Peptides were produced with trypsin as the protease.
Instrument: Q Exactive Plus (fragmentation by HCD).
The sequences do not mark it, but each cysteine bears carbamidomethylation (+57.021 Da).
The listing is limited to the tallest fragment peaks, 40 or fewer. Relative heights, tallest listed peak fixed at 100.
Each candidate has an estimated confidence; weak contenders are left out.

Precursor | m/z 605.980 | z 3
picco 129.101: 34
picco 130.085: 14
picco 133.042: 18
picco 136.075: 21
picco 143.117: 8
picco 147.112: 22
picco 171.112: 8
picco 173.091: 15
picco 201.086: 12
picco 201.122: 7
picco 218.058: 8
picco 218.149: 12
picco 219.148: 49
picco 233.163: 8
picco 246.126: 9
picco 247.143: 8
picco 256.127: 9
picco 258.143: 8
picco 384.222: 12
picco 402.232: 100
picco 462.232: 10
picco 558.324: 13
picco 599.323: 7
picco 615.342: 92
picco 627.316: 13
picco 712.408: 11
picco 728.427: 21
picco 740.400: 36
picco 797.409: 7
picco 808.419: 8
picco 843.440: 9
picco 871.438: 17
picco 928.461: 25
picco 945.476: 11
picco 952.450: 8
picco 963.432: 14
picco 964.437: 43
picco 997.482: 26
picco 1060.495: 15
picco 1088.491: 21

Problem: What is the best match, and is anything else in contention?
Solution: AQ[Deamidated]GGRGVLMGCIGGVPSAK 0.98

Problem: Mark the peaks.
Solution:
* 129.101 = y1-H2O
* 130.085 = y1-NH3
* 133.042 = Imm-C(cam)
* 143.117 = int(IG-CO)
* 147.112 = y1
* 171.112 = int(IG)
* 173.091 = a2
* 201.086 = b2
* 201.122 = y2-NH3
* 218.058 = int(GC)
* 218.149 = y2
* 256.127 = int(PSA)
* 384.222 = y4-H2O
* 402.232 = y4
* 558.324 = y6
* 599.323 = a7
* 615.342 = y7
* 627.316 = b7
* 712.408 = a8
* 728.427 = y8
* 740.400 = b8
* 808.419 = y17 2+
* 843.440 = a9
* 871.438 = b9
* 928.461 = b10
* 945.476 = y10
* 1060.495 = a11
* 1088.491 = b11

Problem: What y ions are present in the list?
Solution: y1, y2, y4, y6, y7, y8, y10 and y17.

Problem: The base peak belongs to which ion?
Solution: Peak at m/z 402.232, assigned y4: the last 4 residues (PSAK), charge 1+.

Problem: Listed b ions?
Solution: b2, b7, b8, b9, b10 and b11.